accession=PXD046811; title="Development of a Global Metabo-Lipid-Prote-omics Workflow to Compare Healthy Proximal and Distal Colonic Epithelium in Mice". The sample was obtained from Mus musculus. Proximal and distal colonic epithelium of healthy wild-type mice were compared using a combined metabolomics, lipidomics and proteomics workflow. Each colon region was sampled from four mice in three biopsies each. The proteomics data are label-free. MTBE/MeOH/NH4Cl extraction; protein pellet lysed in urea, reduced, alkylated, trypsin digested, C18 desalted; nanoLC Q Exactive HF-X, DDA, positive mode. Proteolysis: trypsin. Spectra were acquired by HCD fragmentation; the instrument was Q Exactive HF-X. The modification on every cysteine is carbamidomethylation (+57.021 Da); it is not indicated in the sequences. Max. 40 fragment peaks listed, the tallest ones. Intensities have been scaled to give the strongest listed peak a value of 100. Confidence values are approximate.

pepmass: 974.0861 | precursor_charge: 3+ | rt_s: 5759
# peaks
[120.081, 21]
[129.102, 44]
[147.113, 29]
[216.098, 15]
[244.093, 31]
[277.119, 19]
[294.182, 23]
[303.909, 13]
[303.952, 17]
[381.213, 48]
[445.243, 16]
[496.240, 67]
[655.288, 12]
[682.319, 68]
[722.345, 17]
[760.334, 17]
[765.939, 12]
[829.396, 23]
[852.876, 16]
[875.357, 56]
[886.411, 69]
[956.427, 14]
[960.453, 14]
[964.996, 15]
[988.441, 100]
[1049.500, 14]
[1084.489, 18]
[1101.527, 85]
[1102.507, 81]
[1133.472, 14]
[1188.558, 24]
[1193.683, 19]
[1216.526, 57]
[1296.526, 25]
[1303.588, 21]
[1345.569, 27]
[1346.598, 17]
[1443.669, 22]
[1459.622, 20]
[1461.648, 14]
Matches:
  KADMANEDLLSDGTNENESGFWDSFK (prob. 0.90)
PTMs: none; Precursor error: -4.8 ppm; Cleavages seen: 16 of 25; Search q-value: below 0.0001; Organism: Mus musculus; Neutral mass: 2919.236 Da; Order taken from the database: K1-E7, G13-T14, N17-S19
Peak identities: 147.11: y1+ +K; 294.18: y2+ +F; 381.21: y3+ +S; 496.24: y4+ +D; 682.32: y5+ +W; 829.40: y6+ +F; 886.41: y7+ +G; 1216.53: y10+ +NES; 1345.57: y11+ +E; 1459.62: y12+ +N; 760.33: b7+; 875.36: b8+ +D; 988.44: b9+ +L; 1101.53: b10+ +L; 1188.56: b11+ +S; 1303.59: b12+ +D; 1461.65: b14+ +GT; 852.88: b16++ +NE; 129.10: y1-H2O+; 960.45: a9+; 216.10: internal-TN; 244.09: internal-NE; 120.08: imm(F)